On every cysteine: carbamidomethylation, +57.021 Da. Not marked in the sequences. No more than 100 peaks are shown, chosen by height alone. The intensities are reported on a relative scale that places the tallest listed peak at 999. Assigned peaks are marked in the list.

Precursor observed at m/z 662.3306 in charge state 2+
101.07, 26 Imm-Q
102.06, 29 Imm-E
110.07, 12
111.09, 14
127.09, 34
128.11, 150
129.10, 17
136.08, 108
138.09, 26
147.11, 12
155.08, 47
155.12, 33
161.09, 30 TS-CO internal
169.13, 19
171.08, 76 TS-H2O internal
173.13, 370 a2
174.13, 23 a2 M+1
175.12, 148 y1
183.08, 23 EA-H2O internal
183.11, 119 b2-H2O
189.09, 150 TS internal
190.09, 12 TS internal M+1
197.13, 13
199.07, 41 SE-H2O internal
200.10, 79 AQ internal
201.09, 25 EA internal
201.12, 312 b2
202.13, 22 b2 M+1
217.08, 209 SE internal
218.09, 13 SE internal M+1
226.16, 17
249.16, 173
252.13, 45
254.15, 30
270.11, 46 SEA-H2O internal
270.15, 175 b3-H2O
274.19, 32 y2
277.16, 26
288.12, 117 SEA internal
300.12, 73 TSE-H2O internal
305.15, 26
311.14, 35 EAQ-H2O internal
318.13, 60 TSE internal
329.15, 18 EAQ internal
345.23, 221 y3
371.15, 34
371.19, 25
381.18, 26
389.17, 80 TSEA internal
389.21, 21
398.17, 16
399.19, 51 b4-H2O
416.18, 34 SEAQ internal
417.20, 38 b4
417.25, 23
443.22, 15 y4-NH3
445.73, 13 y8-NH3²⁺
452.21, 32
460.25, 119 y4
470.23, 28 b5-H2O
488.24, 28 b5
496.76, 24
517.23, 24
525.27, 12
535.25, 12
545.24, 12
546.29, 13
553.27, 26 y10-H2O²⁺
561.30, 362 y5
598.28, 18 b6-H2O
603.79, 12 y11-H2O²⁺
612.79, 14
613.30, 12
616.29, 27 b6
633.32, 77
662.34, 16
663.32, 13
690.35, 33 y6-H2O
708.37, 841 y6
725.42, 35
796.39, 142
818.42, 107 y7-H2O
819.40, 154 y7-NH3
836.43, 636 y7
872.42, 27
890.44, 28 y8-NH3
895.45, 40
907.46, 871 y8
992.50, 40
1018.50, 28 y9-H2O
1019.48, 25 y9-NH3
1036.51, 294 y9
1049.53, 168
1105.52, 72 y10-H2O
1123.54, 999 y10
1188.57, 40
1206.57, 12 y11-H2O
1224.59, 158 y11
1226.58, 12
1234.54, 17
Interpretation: VTSEAQFTDAVR
Certainty: almost certain, 99%
Modified residues: none | Molecular formula: C56H90N16O21 | Monoisotopic mass: 1322.6466 Da | Mass error: +0.0 ppm | Share of listed intensity explained: 81% | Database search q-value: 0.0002 | Species: Enterobacter cloacae | Residues whose order the peaks leave open: none

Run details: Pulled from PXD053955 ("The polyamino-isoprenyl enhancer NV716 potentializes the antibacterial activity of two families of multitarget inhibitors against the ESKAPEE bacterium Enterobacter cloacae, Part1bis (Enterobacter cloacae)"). Sample species: Enterobacter cloacae. Experimental condition: strain: ATCC 23355; material: cell lysate; extract: streptavidin enrichment of click-labelled proteins. Proteins were subjected to digestion with trypsin. Recorded on Q Exactive Plus. Fragments with a clear isotope pattern were recalculated as singly charged ions.